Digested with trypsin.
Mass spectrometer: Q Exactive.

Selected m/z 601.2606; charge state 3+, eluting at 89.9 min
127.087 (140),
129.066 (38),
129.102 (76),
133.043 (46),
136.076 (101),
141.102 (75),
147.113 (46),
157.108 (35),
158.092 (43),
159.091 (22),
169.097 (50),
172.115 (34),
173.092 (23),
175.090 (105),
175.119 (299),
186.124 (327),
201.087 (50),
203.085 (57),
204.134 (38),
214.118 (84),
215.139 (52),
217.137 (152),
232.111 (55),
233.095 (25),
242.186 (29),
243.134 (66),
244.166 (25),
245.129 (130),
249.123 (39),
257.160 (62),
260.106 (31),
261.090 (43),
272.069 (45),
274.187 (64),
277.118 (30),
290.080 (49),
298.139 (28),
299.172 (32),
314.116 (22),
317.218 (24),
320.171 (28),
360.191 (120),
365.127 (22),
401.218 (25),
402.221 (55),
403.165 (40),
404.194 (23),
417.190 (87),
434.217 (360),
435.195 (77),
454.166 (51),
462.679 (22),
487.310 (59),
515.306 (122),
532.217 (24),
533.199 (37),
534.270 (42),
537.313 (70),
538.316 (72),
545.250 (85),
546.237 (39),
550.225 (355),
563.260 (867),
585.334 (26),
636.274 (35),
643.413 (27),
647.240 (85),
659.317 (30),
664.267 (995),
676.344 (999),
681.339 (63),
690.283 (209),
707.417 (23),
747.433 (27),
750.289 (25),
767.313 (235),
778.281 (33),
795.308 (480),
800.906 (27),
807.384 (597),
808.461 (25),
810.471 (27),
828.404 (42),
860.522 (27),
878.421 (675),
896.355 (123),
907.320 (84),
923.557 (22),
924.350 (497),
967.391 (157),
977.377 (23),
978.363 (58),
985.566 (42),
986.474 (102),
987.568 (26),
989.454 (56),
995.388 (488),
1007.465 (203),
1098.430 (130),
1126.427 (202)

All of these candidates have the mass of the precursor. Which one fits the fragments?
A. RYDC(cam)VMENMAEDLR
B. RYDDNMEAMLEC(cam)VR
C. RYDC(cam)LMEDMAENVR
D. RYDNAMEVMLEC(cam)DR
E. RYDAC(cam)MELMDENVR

B (RYDDNMEAMLEC(cam)VR).

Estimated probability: 99%
Fragment matches:
  175.119 y1
  274.187 y2
  434.217 y3
  563.260 y4
  676.344 y5
  807.384 y6
  404.194 y6^2
  878.421 y7
  1007.465 y8
  320.171 b2
  435.195 b3
  550.225 b4
  664.267 b5
  795.308 b6
  924.350 b7
  462.679 b7^2
  995.388 b8
  1126.427 b9
  157.108 y1-H2O
  158.092 y1-NH3
  257.160 y2-NH3
  545.250 y4-H2O
  546.237 y4-NH3
  659.317 y5-NH3
  989.454 y8-H2O
  417.190 b3-H2O
  532.217 b4-H2O
  533.199 b4-NH3
  647.240 b5-NH3
  778.281 b6-NH3
  907.320 b7-NH3
  454.166 b7-NH3^2
  977.377 b8-H2O
  978.363 b8-NH3
  636.274 a5
  767.313 a6
  896.355 a7
  967.391 a8
  1098.430 a9
  173.092 internal EA-CO
  175.090 internal AM-CO
  201.087 internal EA
  203.085 internal AM
  215.139 internal LE-CO
  232.111 internal C(cam)V-CO
  233.095 internal ME-CO
  243.134 internal LE
  260.106 internal C(cam)V
  261.090 internal ME
  272.069 internal EC(cam)-H2O
  290.080 internal EC(cam)
  403.165 internal LEC(cam)
  133.043 immonium C(cam)
  136.076 immonium Y